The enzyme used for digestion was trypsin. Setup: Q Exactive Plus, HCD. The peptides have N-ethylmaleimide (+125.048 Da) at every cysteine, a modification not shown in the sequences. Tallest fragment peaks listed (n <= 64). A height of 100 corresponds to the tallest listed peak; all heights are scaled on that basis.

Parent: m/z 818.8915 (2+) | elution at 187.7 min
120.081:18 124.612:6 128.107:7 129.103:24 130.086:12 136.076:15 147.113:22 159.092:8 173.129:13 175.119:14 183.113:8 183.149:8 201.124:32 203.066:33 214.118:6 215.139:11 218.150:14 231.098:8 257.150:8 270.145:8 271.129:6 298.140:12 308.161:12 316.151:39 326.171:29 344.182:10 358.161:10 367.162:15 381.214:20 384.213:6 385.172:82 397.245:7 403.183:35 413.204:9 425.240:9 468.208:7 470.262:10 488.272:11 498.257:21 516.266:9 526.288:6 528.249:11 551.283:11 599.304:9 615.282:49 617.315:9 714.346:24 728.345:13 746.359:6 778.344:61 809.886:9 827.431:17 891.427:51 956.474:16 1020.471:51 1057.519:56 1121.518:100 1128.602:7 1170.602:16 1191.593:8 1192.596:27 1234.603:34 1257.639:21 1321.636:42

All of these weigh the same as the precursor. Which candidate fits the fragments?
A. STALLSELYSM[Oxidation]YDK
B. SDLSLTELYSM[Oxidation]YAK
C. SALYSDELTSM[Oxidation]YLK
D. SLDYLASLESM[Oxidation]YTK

It's B: SDLSLTELYSM[Oxidation]YAK.

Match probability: 99%
Peaks accounted for: 129.103: y1-H2O+, 130.086: y1-NH3+, 136.076: immonium Y, 147.113: y1+, 201.124: y2-NH3+, 203.066: b2+, 215.139: int(LT), 218.150: y2+, 231.098: int(TE), 298.140: b3-H2O+, 316.151: b3+, 326.171: int(LTE-H2O), 344.182: int(LTE), 381.214: y3+, 385.172: b4-H2O+, 403.183: b4+, 488.272: a5+, 498.257: b5-H2O+, 516.266: b5+, 528.249: y4+, 551.283: y5-CH4SO+, 599.304: b6-H2O+, 615.282: y5+, 617.315: b6+, 714.346: y6-CH4SO+, 728.345: b7-H2O+, 746.359: b7+, 778.344: y6+, 809.886: parent-H2O++, 827.431: y7-CH4SO+, 891.427: y7+, 956.474: y8-CH4SO+, 1020.471: y8+, 1057.519: y9-CH4SO+, 1121.518: y9+, 1170.602: y10-CH4SO+, 1234.603: y10+, 1257.639: y11-CH4SO+, 1321.636: y11+